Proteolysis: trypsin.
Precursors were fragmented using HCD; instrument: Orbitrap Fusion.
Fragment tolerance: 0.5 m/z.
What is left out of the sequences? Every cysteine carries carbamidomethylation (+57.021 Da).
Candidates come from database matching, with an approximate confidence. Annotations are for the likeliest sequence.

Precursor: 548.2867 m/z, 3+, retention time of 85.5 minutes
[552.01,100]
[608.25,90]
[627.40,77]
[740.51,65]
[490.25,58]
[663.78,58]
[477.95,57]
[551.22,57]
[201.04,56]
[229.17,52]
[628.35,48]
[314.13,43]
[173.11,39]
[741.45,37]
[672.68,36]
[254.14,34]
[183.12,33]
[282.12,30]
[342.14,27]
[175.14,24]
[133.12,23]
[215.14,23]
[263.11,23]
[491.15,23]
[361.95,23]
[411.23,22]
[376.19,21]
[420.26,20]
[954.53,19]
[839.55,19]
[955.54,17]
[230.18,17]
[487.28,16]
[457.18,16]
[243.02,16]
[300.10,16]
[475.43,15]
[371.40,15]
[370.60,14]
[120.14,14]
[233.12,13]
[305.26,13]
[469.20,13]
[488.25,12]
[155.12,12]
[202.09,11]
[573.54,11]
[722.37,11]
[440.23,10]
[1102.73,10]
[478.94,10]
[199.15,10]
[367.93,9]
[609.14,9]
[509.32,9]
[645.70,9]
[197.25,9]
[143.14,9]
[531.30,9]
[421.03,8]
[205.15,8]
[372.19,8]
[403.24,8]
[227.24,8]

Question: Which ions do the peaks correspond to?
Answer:
ion	m/z
y1 +R	175.14
y3 +LD	403.24
y4 +S	490.25
y5 +H	627.40
y5++	314.13
y6 +I	740.51
y7 +V	839.55
y7++	420.26
y8 +D	954.53
y8++	477.95
y9++ +F	551.22
y10++ +L	608.25
y11++ +E	672.68
b2 +EA	201.04
b3 +V	300.10
b2-H2O	183.12
b3-H2O	282.12
a2	173.11
b4-H2O or y7-H2O++	411.23
y6-H2O or y12++	722.37
F immonium	120.14
y4 iso1	491.15
y6 iso1	741.45

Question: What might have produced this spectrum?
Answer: EAVELFDVIHSLDR (confidence 99%)

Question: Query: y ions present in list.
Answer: y1, y3, y4, y5, y6, y7, y8, y9, y10 and y11.